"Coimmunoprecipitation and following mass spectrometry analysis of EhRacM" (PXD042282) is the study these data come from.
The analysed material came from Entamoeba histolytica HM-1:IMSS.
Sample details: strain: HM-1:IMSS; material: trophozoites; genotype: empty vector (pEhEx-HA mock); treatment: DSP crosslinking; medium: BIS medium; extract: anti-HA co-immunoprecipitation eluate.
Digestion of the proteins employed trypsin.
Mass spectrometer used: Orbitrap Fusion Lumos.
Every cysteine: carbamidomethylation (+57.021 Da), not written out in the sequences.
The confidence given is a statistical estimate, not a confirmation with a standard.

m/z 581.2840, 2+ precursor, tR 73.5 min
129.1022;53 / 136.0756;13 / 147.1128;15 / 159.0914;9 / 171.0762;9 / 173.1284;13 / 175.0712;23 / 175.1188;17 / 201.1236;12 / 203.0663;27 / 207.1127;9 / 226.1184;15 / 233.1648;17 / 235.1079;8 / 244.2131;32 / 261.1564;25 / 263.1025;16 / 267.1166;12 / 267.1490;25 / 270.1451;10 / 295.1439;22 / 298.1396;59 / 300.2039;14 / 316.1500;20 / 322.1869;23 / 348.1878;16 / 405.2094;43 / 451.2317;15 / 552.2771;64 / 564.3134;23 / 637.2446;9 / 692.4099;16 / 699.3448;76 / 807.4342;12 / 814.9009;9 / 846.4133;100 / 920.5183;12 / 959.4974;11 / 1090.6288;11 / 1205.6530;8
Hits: {"DSIFFFGSNK": "99%"}
PTMs: none; Molecular formula: C55H76N12O16; Share of listed intensity explained: 65%; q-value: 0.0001; Measured neutral mass: 1160.553 Da; Stretches of unproven order: D1-S2
Labelled peaks:
129.1022;53 = y1-H2O / 136.0756;13 = unassigned / 147.1128;15 = y1 / 159.0914;9 = unassigned / 171.0762;9 = unassigned / 173.1284;13 = internal-SI-CO / 175.0712;23 = a2 / 175.1188;17 = unassigned / 201.1236;12 = internal-SI / 203.0663;27 = b2 / 207.1127;9 = unassigned / 226.1184;15 = unassigned / 233.1648;17 = unassigned / 235.1079;8 = unassigned / 244.2131;32 = unassigned / 261.1564;25 = y2 / 263.1025;16 = unassigned / 267.1166;12 = unassigned / 267.1490;25 = internal-FF-CO / 270.1451;10 = unassigned / 295.1439;22 = internal-FF / 298.1396;59 = b3-H2O / 300.2039;14 = unassigned / 316.1500;20 = b3 / 322.1869;23 = unassigned / 348.1878;16 = y3 / 405.2094;43 = y4 / 451.2317;15 = unassigned / 552.2771;64 = y5 / 564.3134;23 = unassigned / 637.2446;9 = unassigned / 692.4099;16 = unassigned / 699.3448;76 = y6 / 807.4342;12 = unassigned / 814.9009;9 = unassigned / 846.4133;100 = y7 / 920.5183;12 = unassigned / 959.4974;11 = y8 / 1090.6288;11 = unassigned / 1205.6530;8 = unassigned